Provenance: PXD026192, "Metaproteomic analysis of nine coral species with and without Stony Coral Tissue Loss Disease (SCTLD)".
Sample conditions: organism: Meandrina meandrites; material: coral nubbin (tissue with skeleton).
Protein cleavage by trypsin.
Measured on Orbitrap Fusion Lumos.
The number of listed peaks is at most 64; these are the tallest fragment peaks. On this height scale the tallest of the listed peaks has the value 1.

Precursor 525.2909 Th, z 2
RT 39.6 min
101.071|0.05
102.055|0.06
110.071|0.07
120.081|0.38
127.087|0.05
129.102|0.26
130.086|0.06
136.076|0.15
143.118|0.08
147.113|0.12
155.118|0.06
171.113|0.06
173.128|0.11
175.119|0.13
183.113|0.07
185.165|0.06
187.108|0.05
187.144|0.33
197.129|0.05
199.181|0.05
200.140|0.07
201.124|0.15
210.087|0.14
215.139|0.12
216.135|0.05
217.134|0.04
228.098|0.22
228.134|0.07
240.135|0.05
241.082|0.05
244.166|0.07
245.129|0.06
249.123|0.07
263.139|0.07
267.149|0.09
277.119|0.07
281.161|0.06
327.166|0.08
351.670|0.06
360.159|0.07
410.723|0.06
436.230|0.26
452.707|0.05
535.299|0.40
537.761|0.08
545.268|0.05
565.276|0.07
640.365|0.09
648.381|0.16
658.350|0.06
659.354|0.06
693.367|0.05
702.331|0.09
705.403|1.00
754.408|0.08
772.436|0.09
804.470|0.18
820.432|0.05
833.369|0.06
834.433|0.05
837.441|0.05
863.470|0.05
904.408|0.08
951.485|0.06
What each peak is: 175.119 y(1)+ +R | 436.230 y(4)+ +GFG | 535.299 y(5)+ +V | 648.381 y(6)+ +I | 705.403 y(7)+ +G | 804.470 y(8)+ +V | 228.098 b(3)-H2O+ | 327.166 b(4)-H2O+ | 120.081 immonium F
Call: GSTVGIVGFGR
How sure: confident
Modifications: none | Theoretical neutral mass: 1048.5665 Da | Intensity explained: 39% | Precursor neutral mass: 1048.567 Da | Specificity: one end was not made by the enzyme | Stretches of unproven order: G1-T3, G8-G10